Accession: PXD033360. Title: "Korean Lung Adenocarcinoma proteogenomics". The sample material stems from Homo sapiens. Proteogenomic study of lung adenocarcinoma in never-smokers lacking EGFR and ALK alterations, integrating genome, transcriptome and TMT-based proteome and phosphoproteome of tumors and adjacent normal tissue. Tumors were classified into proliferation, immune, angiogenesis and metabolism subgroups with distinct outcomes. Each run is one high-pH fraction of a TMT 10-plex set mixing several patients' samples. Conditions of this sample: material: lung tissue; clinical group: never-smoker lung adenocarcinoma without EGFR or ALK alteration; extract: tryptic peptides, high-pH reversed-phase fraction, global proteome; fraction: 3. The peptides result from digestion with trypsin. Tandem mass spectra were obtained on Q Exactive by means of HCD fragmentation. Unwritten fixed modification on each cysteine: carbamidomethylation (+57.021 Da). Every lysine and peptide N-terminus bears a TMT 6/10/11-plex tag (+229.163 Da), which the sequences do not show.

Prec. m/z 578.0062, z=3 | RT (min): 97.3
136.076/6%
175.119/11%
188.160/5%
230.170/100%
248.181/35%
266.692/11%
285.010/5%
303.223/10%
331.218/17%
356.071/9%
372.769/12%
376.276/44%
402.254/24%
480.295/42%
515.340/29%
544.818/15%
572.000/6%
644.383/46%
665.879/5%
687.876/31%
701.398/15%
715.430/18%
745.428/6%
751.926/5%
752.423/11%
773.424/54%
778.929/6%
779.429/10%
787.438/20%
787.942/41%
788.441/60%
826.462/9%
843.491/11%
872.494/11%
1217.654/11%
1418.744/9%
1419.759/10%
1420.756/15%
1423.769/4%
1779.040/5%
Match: TAIEEVQAERK
ID confidence: secure, 99%
Elemental formula: C69[13C]8H132N18[15N]2O24
Precursor error: +2.0 ppm
Matched intensity: 58%
Bond coverage: 8 of 10
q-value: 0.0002
Neutral mass: 1730.997 Da
Order not shown by the fragments: Q7-E9
Fragment annotation:
intact tag: 230.170
b5: 773.424
b4: 644.383
y1: 376.276
y6 2+: 480.295
b3: 515.340
b2: 402.254
y4-NH3: 715.430
b1: 331.218
y7 2+: 544.818
y10 2+: 701.398
b6: 872.494
y5-NH3: 843.491
y2 2+: 266.692
a1: 303.223
p-H2O 3+: 572.000
a5: 745.428
y9 2+: 665.879